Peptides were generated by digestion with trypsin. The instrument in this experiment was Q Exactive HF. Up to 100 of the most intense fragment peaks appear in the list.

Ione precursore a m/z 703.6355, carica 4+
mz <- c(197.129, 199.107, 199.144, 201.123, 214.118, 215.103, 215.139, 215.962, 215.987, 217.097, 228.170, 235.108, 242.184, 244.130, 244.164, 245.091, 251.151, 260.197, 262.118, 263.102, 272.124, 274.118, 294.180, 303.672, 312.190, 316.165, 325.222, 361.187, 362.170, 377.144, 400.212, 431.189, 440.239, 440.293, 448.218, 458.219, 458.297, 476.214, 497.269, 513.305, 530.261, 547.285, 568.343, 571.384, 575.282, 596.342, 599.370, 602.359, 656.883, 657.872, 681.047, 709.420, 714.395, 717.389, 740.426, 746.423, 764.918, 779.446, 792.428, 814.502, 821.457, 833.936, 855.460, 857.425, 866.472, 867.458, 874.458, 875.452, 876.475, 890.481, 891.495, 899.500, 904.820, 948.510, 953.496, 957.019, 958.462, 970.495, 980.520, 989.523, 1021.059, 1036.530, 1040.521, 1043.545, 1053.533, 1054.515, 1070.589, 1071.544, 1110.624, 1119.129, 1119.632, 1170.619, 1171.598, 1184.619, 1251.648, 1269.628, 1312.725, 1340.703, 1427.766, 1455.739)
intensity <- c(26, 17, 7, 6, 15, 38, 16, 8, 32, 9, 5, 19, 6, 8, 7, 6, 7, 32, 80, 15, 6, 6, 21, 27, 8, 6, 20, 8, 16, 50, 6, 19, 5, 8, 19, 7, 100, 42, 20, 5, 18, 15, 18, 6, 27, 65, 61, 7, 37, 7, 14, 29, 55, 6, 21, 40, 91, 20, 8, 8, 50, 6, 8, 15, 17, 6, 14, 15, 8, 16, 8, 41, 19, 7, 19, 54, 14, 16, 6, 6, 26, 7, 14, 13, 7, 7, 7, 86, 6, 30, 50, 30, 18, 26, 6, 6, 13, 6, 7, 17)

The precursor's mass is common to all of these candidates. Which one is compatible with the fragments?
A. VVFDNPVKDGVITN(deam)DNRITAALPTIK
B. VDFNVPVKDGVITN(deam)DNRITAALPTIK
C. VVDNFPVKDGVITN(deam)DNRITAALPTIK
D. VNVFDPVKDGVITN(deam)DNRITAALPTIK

It's B: VDFNVPVKDGVITN(deam)DNRITAALPTIK. The matched b and y ions number 22 for A, 25 for B, 22 for C and 22 for D.

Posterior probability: 99%
Assigned peaks:
y2 260.197
y4 458.297
y5 571.384
y8 814.502
y11 2+ 599.370
y12 2+ 656.883
y13 2+ 714.395
y14 2+ 764.918
y15 2+ 821.457
y18 2+ 957.019
y19 2+ 1021.059
y19 3+ 681.047
y20 2+ 1070.589
y21 2+ 1119.129
y21 3+ 746.423
y22 3+ 779.446
y24 3+ 866.472
y25 3+ 904.820
b2 215.103
b3 362.170
b4 476.214
b5 575.282
b8 899.500
b10 1071.544
b11 1170.619
y2-H2O 242.184
y18-NH3 2+ 948.510
y21-NH3 2+ 1110.624
b10-H2O 1053.533
b10-NH3 1054.515
a4 448.218
a5 547.285
a10 1043.545
int. VP 197.129
int. PT 199.107
int. NV 214.118
int. IT 215.139
int. VK 228.170
int. DF-CO 235.108
int. KD 244.130
int. FN 262.118
int. DF 263.102
int. DGV 272.124
int. LPT-H2O 294.180
int. LPT 312.190
int. PVK 325.222
int. FNV 361.187
int. DFN 377.144
int. PVKDG 497.269
int. PVKDGV 596.342
y21 2+ isotope 1119.632